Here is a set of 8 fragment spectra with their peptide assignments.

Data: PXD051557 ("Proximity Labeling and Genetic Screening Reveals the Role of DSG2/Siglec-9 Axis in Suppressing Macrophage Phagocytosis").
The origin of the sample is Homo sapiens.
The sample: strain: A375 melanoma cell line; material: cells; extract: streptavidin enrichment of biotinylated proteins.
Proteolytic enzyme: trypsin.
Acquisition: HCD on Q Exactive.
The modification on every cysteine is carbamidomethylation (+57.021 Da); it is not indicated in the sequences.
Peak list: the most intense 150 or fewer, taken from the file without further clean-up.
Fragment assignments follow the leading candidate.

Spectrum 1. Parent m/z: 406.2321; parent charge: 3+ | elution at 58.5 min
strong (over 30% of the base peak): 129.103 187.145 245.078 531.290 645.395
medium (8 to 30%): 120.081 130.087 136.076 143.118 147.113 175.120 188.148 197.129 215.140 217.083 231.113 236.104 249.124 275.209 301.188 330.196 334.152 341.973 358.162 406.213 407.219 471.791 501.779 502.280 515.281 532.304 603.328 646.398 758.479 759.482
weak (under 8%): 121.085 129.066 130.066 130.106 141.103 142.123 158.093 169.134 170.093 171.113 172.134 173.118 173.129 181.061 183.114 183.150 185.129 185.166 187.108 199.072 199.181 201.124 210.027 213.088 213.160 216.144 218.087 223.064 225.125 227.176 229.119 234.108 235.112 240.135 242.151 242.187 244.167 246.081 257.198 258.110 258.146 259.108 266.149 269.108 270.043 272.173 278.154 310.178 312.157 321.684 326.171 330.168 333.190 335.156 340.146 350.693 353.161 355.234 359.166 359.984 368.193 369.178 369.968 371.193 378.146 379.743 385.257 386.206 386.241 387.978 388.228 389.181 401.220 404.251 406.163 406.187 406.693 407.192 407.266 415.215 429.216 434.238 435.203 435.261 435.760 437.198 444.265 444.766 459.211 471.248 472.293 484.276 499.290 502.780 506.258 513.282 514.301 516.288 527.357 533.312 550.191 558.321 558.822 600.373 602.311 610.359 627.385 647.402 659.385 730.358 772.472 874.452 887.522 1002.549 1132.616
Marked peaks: y1 at 147.113, y2 at 275.209, y3 at 404.251, y5 at 645.395, y6 at 758.479, y6^2+ at 379.743, y7 at 887.522, y7^2+ at 444.265, y8 at 1002.549, y8^2+ at 501.779, y9^2+ at 558.321, b2 at 215.140, b3 at 330.168, b4 at 459.211, y1-H2O at 129.103, y1-NH3 at 130.087, y2-H2O at 257.198, y3-H2O at 386.241, y4-H2O at 514.301, y4-NH3 at 515.281, y4-NH3^2+ at 258.146, y5-H2O at 627.385, y7-H2O^2+ at 435.261, b2-H2O at 197.129, b3-H2O at 312.157, a2 at 187.145, ILQ internal at 355.234, LDE internal at 358.162, QEK-H2O internal at 368.193, LQE internal at 371.193, QEK internal at 386.206, LDEI internal at 471.248, EILQ internal at 484.276, LQEK internal at 499.290, y1-H2O isotope at 130.106, a2 isotope at 188.148, b2 isotope at 216.144, LDE internal isotope at 359.166, y7-H2O^2+ isotope at 435.760, y7^2+ isotope at 444.766, y8^2+ isotope at 502.280, y8^2+ 2nd isotope at 502.780, y4-NH3 isotope at 516.288, y9^2+ isotope at 558.822, y5 isotope at 646.398, y5 2nd isotope at 647.402, y6 isotope at 759.482
Hits:
#1 TLDEILQEKK 99%
Matched intensity: 43%
Order not shown by the fragments: L6-Q7

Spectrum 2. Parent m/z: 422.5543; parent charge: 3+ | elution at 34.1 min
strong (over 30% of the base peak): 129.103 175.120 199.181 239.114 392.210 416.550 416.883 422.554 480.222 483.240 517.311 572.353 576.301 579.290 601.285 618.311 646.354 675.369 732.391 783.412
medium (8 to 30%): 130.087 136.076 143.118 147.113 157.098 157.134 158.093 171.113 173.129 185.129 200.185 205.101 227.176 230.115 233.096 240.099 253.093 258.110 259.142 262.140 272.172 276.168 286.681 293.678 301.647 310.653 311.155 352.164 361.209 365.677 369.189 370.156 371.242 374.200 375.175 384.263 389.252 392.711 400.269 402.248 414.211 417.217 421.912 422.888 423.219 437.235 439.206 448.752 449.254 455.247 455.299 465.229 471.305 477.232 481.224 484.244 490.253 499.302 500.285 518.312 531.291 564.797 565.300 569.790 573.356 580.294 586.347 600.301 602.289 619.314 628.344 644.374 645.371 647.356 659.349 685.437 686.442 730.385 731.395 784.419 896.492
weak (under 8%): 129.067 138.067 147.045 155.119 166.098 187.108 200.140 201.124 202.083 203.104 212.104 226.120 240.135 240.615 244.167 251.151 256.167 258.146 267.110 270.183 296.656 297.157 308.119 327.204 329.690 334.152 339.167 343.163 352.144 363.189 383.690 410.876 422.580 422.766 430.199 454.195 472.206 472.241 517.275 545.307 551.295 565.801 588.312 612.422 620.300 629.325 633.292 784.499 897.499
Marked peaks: y1 at 147.113, y3 at 363.189, y4 at 477.232, y5 at 576.301, b2 at 258.110, b3 at 414.211, y1-H2O at 129.103, y1-NH3 at 130.087, y2-H2O at 258.146, b2-H2O at 240.099, a2 at 230.115, parent-H2O^3+ at 416.550, parent^3+ at 422.554, imm Y at 136.076, parent-H2O^3+ isotope at 416.883, parent-H2O^3+ 2nd isotope at 417.217, parent^3+ isotope at 422.888, parent^3+ 2nd isotope at 423.219
Hits:
#1 QERLYVNSEK 90%
Matched intensity: 15%
Order not shown by the fragments: Q1-E2, L4-Y5, S8-E9

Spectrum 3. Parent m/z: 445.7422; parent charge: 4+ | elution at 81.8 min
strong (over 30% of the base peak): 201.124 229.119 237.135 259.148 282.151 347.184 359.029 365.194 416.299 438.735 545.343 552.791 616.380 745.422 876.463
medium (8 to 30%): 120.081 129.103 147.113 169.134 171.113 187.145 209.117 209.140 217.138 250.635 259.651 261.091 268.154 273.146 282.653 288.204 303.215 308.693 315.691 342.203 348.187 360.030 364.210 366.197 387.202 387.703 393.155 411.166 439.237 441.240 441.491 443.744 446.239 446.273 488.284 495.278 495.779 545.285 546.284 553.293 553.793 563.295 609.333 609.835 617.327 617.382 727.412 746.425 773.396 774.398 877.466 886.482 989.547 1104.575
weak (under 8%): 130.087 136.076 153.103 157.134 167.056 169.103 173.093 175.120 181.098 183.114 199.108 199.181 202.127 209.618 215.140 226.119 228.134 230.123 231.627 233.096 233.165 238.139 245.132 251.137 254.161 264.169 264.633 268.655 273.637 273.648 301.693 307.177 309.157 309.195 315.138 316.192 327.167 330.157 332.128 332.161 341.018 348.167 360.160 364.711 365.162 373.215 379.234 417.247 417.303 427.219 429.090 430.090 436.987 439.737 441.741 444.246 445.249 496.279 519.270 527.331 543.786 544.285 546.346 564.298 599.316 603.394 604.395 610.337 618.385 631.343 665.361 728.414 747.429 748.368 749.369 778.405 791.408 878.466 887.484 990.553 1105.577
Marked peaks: y1 at 147.113, y2 at 303.215, y3 at 416.299, y4 at 545.343, y5 at 616.380, y5^2+ at 308.693, y6 at 745.422, y6^2+ at 373.215, y7 at 876.463, y7^2+ at 438.735, y8 at 989.547, y8^2+ at 495.278, y9 at 1104.575, y9^2+ at 552.791, y10^2+ at 609.333, b2 at 237.135, b3 at 365.194, b4^2+ at 231.627, b5 at 563.295, b5^2+ at 282.151, b7 at 791.408, b14^3+ at 545.285, y1-H2O at 129.103, y1-NH3 at 130.087, y4-H2O at 527.331, y4-H2O^2+ at 264.169, y6-H2O at 727.412, y6-H2O^2+ at 364.210, y9-H2O^2+ at 543.786, b3-H2O at 347.184, b3-NH3 at 348.167, b5-H2O^2+ at 273.146, b5-NH3^2+ at 273.637, b7-H2O at 773.396, b7-H2O^2+ at 387.202, b8-H2O at 886.482, b8-H2O^2+ at 443.744, a2 at 209.140, parent-H2O^4+ at 441.240, PT-CO internal at 171.113, PT-H2O internal at 181.098, TL-CO internal at 187.145, PT internal at 199.108, LD-CO internal at 201.124, TL internal at 215.140, LM-CO internal at 217.138, QP internal at 226.119, VQ internal at 228.134, LD internal at 229.119, ME-CO internal at 233.096, LM internal at 245.132, ME internal at 261.091, QPT-H2O internal at 309.157, QPT internal at 327.167, MEA internal at 332.128, LDL internal at 342.203, DLM internal at 360.160, PTLD internal at 427.219, LD-CO internal isotope at 202.127, LD internal isotope at 230.123, b2 isotope at 238.139, b5-H2O^2+ isotope at 273.648, b5^2+ isotope at 282.653, y5^2+ isotope at 309.195, b3-H2O isotope at 348.187, y6-H2O^2+ isotope at 364.711, b3 isotope at 366.197, b7-H2O^2+ isotope at 387.703, y3 isotope at 417.303, y7^2+ isotope at 439.237, y7^2+ 2nd isotope at 439.737, parent-H2O^4+ isotope at 441.491, parent-H2O^4+ 2nd isotope at 441.741, b8-H2O^2+ isotope at 444.246, y8^2+ isotope at 495.779, y8^2+ 2nd isotope at 496.279, y9-H2O^2+ isotope at 544.285, y4 isotope at 546.346, y9^2+ isotope at 553.293, y9^2+ 2nd isotope at 553.793, b5 isotope at 564.298, y10^2+ isotope at 609.835, y10^2+ 2nd isotope at 610.337, y5 isotope at 617.382, y5 2nd isotope at 618.385, y6-H2O isotope at 728.414, y6 isotope at 746.425, y6 2nd isotope at 747.429, b7-H2O isotope at 774.398, y7 isotope at 877.466, y7 2nd isotope at 878.466, b8-H2O isotope at 887.484, y8 isotope at 990.553, y9 isotope at 1105.577
Hits:
#1 HVQPTLDLMEAELRK 99%
Matched intensity: 75%
Order not shown by the fragments: H1-V2

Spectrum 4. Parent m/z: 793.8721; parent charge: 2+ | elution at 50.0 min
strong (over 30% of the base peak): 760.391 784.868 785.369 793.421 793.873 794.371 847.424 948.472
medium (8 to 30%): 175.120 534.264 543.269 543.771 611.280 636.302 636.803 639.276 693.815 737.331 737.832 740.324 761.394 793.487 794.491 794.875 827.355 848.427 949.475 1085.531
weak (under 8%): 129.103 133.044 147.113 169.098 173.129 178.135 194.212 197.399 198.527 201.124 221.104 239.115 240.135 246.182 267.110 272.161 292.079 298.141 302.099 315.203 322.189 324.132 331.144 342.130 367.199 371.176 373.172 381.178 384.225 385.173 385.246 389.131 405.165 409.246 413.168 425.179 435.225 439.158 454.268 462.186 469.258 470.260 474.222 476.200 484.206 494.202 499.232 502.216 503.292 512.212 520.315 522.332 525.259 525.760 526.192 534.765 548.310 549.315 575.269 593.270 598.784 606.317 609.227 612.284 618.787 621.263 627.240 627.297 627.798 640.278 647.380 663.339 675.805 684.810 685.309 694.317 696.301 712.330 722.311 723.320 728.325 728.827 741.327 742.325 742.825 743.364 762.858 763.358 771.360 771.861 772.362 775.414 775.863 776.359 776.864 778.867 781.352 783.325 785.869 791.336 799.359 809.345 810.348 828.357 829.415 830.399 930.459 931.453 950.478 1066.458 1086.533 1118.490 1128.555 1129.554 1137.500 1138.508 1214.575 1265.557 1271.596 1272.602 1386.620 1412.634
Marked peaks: y1 at 175.120, y2 at 322.189, y3 at 469.258, y4 at 606.317, y5 at 663.339, y6 at 760.391, y7 at 847.424, y8 at 948.472, y9 at 1085.531, y9^2+ at 543.269, y10 at 1214.575, y11 at 1271.596, y11^2+ at 636.302, y12 at 1386.620, y12^2+ at 693.815, y13^2+ at 737.331, b2 at 201.124, b4 at 373.172, b5 at 502.216, b6 at 639.276, b7 at 740.324, b8 at 827.355, b11 at 1118.490, b12 at 1265.557, b13 at 1412.634, y6-NH3 at 743.364, y7-H2O at 829.415, y7-NH3 at 830.399, y8-H2O at 930.459, y9-H2O^2+ at 534.264, y10-H2O^2+ at 598.784, y11-H2O^2+ at 627.297, y12-H2O^2+ at 684.810, y13-H2O^2+ at 728.325, b3-H2O at 298.141, b5-H2O at 484.206, b6-H2O at 621.263, b7-H2O at 722.311, b8-H2O at 809.345, a2 at 173.129, a5 at 474.222, a6 at 611.280, a7 at 712.330, a8 at 799.359, parent-H2O^2+ at 784.868, parent^2+ at 793.873, HT-H2O internal at 221.104, HT internal at 239.115, EH internal at 267.110, DGE internal at 302.099, GEH internal at 324.132, SDGE internal at 389.131, GEHT internal at 425.179, DGEH internal at 439.158, y3 isotope at 470.260, y9-H2O^2+ isotope at 534.765, y9^2+ isotope at 543.771, a6 isotope at 612.284, y11-H2O^2+ isotope at 627.798, y11^2+ isotope at 636.803, b6 isotope at 640.278, y12-H2O^2+ isotope at 685.309, y12^2+ isotope at 694.317, b7-H2O isotope at 723.320, y13-H2O^2+ isotope at 728.827, y13^2+ isotope at 737.832, b7 isotope at 741.327, b7 2nd isotope at 742.325, y6 isotope at 761.394, parent-H2O^2+ isotope at 785.369, parent-H2O^2+ 2nd isotope at 785.869, parent^2+ isotope at 794.371, parent^2+ 2nd isotope at 794.875, b8-H2O isotope at 810.348, b8 isotope at 828.357, y7 isotope at 848.427, y8 isotope at 949.475, y8 2nd isotope at 950.478, y9 isotope at 1086.533, y11 isotope at 1272.602
Hits:
#1 LSDGEHTSPGHFFR 99%
Matched intensity: 77%
Order not shown by the fragments: none

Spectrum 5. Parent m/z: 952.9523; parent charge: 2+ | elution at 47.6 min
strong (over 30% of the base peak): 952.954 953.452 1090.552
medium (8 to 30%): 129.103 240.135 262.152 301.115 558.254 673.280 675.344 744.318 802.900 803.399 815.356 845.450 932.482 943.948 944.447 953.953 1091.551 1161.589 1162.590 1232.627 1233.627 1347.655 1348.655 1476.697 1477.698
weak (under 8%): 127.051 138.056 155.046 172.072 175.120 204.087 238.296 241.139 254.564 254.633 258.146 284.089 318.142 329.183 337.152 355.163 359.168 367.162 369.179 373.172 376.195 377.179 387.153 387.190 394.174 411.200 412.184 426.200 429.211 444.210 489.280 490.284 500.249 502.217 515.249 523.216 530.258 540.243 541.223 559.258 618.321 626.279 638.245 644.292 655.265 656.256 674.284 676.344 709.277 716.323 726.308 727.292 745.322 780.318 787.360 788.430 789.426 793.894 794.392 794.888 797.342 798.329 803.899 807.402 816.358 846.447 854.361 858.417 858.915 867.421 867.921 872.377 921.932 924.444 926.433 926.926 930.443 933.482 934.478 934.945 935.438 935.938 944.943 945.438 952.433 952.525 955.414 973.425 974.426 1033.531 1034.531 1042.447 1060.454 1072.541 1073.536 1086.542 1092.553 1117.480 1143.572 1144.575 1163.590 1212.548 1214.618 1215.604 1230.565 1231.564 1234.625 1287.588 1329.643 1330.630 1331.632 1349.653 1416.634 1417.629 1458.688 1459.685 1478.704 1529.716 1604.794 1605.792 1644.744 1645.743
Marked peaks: y1 at 175.120, y2 at 262.152, y3 at 376.195, y4 at 489.280, y5 at 618.321, y6 at 675.344, y7 at 788.430, y8 at 845.450, y9 at 932.482, y10 at 1033.531, y11 at 1090.552, y12 at 1161.589, y13 at 1232.627, y14 at 1347.655, y15 at 1476.697, y16 at 1604.794, y16^2+ at 802.900, y17^2+ at 867.421, y18^2+ at 924.444, b2 at 172.072, b3 at 301.115, b4 at 429.211, b5 at 558.254, b6 at 673.280, b7 at 744.318, b8 at 815.356, b9 at 872.377, b10 at 973.425, b11 at 1060.454, b12 at 1117.480, b13 at 1230.565, b14 at 1287.588, b14^2+ at 644.292, b15 at 1416.634, b16 at 1529.716, y3-NH3 at 359.168, y11-H2O at 1072.541, y12-H2O at 1143.572, y13-H2O at 1214.618, y13-NH3 at 1215.604, y14-H2O at 1329.643, y14-NH3 at 1330.630, y15-H2O at 1458.688, y16-H2O^2+ at 793.894, y16-NH3^2+ at 794.392, y17-H2O^2+ at 858.417, b2-NH3 at 155.046, b3-NH3 at 284.089, b4-H2O at 411.200, b4-NH3 at 412.184, b5-H2O at 540.243, b5-NH3 at 541.223, b6-H2O at 655.265, b6-NH3 at 656.256, b7-H2O at 726.308, b7-NH3 at 727.292, b8-H2O at 797.342, b8-NH3 at 798.329, b9-H2O at 854.361, b10-H2O at 955.414, b11-H2O at 1042.447, b13-H2O at 1212.548, a5 at 530.258, a7 at 716.323, a8 at 787.360, parent-H2O^2+ at 943.948, parent-NH3^2+ at 944.447, parent^2+ at 952.954, EK-H2O internal at 240.135, EK internal at 258.146, KED-H2O internal at 355.163, EKE-H2O internal at 369.179, KED internal at 373.172, EDAA internal at 387.153, EKE internal at 387.190, KEDA internal at 444.210, EKED internal at 502.217, EK-H2O internal isotope at 241.139, y4 isotope at 490.284, b5 isotope at 559.258, b6 isotope at 674.284, y6 isotope at 676.344, b7 isotope at 745.322, y7 isotope at 789.426, y16-NH3^2+ isotope at 794.888, y16^2+ isotope at 803.399, y16^2+ 2nd isotope at 803.899, b8 isotope at 816.358, y8 isotope at 846.447, y17-H2O^2+ isotope at 858.915, y17^2+ isotope at 867.921, y9 isotope at 933.482, y9 2nd isotope at 934.478, parent-NH3^2+ isotope at 944.943, parent-NH3^2+ 2nd isotope at 945.438, parent^2+ isotope at 953.452, parent^2+ 2nd isotope at 953.953, b10 isotope at 974.426, y10 isotope at 1034.531, y11-H2O isotope at 1073.536, y11 isotope at 1091.551, y11 2nd isotope at 1092.553, y12-H2O isotope at 1144.575, y12 isotope at 1162.590, y12 2nd isotope at 1163.590, b13 isotope at 1231.564, y13 isotope at 1233.627, y13 2nd isotope at 1234.625, y14-NH3 isotope at 1331.632, y14 isotope at 1348.655, y14 2nd isotope at 1349.653, b15 isotope at 1417.629, y15-H2O isotope at 1459.685, y15 isotope at 1477.698, y15 2nd isotope at 1478.704, y16 isotope at 1605.792
Hits:
#1 GNEKEDAAGTSGLGELNSR 99%
Matched intensity: 92%
Order not shown by the fragments: none

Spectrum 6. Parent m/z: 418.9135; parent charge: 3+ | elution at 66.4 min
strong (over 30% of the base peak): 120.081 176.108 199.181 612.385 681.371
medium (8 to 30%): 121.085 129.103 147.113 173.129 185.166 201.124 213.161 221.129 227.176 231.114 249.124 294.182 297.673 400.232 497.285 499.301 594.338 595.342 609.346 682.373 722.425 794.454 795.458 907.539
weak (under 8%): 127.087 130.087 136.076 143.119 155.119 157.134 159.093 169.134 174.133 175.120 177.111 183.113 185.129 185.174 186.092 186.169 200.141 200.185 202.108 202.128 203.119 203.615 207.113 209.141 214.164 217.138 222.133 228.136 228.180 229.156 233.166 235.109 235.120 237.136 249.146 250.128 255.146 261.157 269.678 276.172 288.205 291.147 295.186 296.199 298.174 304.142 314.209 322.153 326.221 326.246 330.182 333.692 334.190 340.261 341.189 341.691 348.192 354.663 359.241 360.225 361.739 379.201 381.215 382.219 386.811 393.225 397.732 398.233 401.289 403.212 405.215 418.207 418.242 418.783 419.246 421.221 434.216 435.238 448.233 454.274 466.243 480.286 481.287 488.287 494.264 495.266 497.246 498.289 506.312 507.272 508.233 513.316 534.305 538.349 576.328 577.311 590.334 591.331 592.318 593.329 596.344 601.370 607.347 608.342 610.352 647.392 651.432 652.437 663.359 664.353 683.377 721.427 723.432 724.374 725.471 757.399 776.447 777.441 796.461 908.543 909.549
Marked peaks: y1 at 175.120, y2 at 288.205, y4 at 534.305, y5 at 647.392, y7 at 907.539, y7^2+ at 454.274, b2 at 201.124, b3 at 348.192, b4 at 495.266, b5 at 608.342, b6 at 721.427, b2-H2O at 183.113, b3-H2O at 330.182, b5-H2O at 590.334, a2 at 173.129, imm F at 120.081, imm F isotope at 121.085, a2 isotope at 174.133, b2 isotope at 202.128, y7 isotope at 908.543, y7 2nd isotope at 909.549
Hits:
#1 SLFFILM[Oxidation]VLR 95%
Matched intensity: 23%
Order not shown by the fragments: S1-L2, M7-V8

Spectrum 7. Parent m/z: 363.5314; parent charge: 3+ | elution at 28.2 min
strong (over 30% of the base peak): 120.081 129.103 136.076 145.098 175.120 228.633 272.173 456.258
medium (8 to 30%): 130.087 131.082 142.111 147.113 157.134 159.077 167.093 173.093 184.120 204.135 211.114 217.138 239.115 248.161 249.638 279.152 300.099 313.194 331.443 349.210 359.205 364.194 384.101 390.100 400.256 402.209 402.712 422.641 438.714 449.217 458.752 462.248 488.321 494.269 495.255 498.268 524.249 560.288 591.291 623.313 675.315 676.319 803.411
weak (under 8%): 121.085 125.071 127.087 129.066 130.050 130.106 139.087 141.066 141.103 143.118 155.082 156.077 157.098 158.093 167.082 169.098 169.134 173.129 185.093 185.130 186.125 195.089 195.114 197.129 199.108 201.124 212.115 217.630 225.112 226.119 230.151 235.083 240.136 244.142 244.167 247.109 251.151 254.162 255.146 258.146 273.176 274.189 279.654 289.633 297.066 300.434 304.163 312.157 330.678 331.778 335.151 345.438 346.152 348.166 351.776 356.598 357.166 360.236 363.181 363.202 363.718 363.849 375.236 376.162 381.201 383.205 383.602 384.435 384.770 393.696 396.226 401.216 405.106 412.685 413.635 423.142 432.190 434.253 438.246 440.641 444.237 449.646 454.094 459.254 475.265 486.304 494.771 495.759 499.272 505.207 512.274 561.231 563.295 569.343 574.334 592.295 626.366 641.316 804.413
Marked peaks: y1 at 147.113, y2 at 204.135, y4 at 400.256, y5 at 560.288, y6 at 675.315, y7 at 803.411, y7^2+ at 402.209, y8^2+ at 458.752, y9^2+ at 494.269, b2 at 173.093, b7^2+ at 393.696, y1-H2O at 129.103, y1-NH3 at 130.087, y2-H2O at 186.125, b2-H2O at 155.082, b5-NH3 at 512.274, a2 at 145.098, y1-H2O isotope at 130.106, y7^2+ isotope at 402.712, y8^2+ isotope at 459.254, y9^2+ isotope at 494.771, y6 isotope at 676.319, y7 isotope at 804.413
Hits:
#1 TAIKDCPVGK 99%
Matched intensity: 25%
Order not shown by the fragments: none

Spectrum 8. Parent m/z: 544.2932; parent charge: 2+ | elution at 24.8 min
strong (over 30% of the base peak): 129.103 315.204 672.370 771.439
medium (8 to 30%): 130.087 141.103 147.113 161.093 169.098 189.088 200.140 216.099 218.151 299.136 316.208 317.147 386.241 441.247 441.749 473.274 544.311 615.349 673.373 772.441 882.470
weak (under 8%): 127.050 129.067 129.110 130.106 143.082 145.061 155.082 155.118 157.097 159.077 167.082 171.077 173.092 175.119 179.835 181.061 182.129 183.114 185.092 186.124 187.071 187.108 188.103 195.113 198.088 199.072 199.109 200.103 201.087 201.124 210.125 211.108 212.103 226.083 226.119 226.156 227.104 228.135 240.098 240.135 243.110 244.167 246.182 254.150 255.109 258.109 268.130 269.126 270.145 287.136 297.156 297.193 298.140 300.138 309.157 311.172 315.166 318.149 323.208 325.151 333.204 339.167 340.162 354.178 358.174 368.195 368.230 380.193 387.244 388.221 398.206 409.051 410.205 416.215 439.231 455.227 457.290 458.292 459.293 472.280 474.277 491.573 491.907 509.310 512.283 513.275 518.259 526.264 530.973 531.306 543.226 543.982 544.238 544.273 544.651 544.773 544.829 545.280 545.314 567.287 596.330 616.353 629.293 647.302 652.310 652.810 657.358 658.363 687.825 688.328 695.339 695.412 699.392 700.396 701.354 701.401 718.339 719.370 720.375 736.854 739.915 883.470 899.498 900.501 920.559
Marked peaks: y1 at 147.113, y2 at 218.151, y3 at 315.204, y4 at 386.241, y5 at 473.274, y7 at 615.349, y8 at 672.370, y9 at 771.439, y10 at 899.498, b2 at 189.088, b3 at 317.147, b4 at 416.215, y1-H2O at 129.103, y1-NH3 at 130.087, y2-H2O at 200.140, y2-NH3 at 201.124, y3-H2O at 297.193, y4-H2O at 368.230, y10-NH3 at 882.470, y10-H2O^2+ at 441.247, b2-H2O at 171.077, b3-H2O at 299.136, b4-H2O at 398.206, b5-H2O at 455.227, b6-H2O at 526.264, a2 at 161.093, a4 at 388.221, GA internal at 129.067, AP-CO internal at 141.103, AA internal at 143.082, VG internal at 157.097, AS internal at 159.077, AP internal at 169.098, SQ-CO internal at 188.103, SQ-H2O internal at 198.088, GAA internal at 200.103, SQ internal at 216.099, QV internal at 228.135, APA internal at 240.135, GAAS internal at 287.136, SQV-H2O internal at 297.156, SQV internal at 315.166, y1-H2O isotope at 130.106, b3-H2O isotope at 300.138, y3 isotope at 316.208, b3 isotope at 318.149, y4 isotope at 387.244, y10-H2O^2+ isotope at 441.749, y5 isotope at 474.277, y7 isotope at 616.353, y8 isotope at 673.373, y9 isotope at 772.441, y10-NH3 isotope at 883.470, y10 isotope at 900.501
Hits:
#1 TSQVGAASAPAK 99%
Matched intensity: 69%
Order not shown by the fragments: T1-S2